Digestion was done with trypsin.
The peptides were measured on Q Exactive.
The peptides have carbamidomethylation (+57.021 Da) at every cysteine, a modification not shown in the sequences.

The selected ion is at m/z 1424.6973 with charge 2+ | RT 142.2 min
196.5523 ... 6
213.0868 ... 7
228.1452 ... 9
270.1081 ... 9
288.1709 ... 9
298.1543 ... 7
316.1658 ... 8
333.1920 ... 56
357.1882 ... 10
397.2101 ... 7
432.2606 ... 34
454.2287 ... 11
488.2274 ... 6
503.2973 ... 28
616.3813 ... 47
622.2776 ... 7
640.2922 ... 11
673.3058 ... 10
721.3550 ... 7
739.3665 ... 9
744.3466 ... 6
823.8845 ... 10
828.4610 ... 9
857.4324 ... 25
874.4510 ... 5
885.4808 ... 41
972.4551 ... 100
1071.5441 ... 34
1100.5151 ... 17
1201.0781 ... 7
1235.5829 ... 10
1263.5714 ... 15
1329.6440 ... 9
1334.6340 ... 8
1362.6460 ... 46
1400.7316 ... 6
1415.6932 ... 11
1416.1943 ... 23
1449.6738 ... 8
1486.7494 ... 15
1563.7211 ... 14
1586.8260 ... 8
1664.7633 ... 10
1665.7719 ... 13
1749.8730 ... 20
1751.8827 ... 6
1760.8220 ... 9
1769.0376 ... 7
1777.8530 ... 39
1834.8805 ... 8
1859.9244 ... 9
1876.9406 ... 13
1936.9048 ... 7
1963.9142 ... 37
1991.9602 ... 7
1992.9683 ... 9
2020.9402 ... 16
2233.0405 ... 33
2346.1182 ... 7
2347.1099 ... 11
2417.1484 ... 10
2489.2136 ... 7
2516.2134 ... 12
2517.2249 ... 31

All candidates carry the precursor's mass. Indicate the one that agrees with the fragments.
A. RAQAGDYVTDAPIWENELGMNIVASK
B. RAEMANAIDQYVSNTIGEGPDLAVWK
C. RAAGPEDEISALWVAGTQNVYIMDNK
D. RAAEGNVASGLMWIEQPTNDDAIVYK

Answer B: RAEMANAIDQYVSNTIGEGPDLAVWK.

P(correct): 99%
Fragment ions:
213.0868,internal PD
228.1452,b_2
270.1081,internal GPD
316.1658,y_2-NH3
333.1920,y_2
357.1882,b_3
397.2101,internal PDLA
432.2606,y_3
488.2274,b_4
503.2973,y_4
616.3813,y_5
673.3058,b_6
744.3466,b_7
823.8845,b_15-H2O 2+
828.4610,y_7
857.4324,b_8
885.4808,y_8
972.4551,b_9
1071.5441,y_10
1100.5151,b_10
1235.5829,a_11
1263.5714,b_11
1362.6460,b_12
1415.6932,prec-H2O 2+
1416.1943,prec-NH3 2+
1449.6738,b_13
1486.7494,y_14
1563.7211,b_14
1664.7633,b_15
1665.7719,b_15 M+1
1760.8220,b_16-NH3
1777.8530,b_16
1834.8805,b_17
1859.9244,y_17-NH3
1876.9406,y_17
1963.9142,b_18
1991.9602,y_18
1992.9683,y_18 M+1
2020.9402,b_19
2233.0405,b_21
2346.1182,b_22
2347.1099,b_22 M+1
2417.1484,b_23
2516.2134,b_24
2517.2249,b_24 M+1